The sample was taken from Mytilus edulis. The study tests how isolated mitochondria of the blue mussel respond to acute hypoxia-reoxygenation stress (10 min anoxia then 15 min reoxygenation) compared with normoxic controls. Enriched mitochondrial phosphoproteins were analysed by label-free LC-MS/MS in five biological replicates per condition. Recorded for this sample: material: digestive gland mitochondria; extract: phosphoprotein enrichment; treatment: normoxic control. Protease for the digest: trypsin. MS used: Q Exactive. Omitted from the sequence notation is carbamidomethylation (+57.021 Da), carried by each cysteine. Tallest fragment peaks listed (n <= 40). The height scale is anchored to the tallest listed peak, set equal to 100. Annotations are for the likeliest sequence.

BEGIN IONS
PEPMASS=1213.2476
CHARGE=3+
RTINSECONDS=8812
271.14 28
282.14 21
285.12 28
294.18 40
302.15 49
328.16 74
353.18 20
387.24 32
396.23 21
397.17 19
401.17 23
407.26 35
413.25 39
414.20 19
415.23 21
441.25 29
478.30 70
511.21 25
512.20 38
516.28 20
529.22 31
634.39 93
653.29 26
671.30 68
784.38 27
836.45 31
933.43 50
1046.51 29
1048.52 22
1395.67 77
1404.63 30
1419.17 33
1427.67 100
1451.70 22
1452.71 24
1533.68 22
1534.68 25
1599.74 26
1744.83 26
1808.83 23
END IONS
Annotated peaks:
294.18 y2
407.26 y3
478.30 y4
634.39 y6
836.45 y8
1404.63 y12
1533.68 y13
1808.83 y15
1427.67 y25++
271.14 b3
328.16 b4
441.25 b5
671.30 b7
784.38 b8
1048.52 y10-CH4SO
1744.83 y15-CH4SO
1395.67 y25-CH4SO++
1419.17 y25-NH3++
653.29 b7-H2O
413.25 a5
302.15 PFG internal
401.17 GIDD internal
414.20 QGID internal
415.23 IPFG internal
516.28 PFGIT internal
1534.68 y13 isotope
Suggested sequence: AAQGIDDIPFGITSNTDIFKEYEM[Oxidation]ESDGVALFK
Match confidence: fairly high
Other candidates: nothing close
Modified residues: oxidation on M24
Calculated mass: 3636.7182 Da
Share of listed intensity explained: 73%
Organism: Mytilus edulis
Precursor neutral mass: 3636.721 Da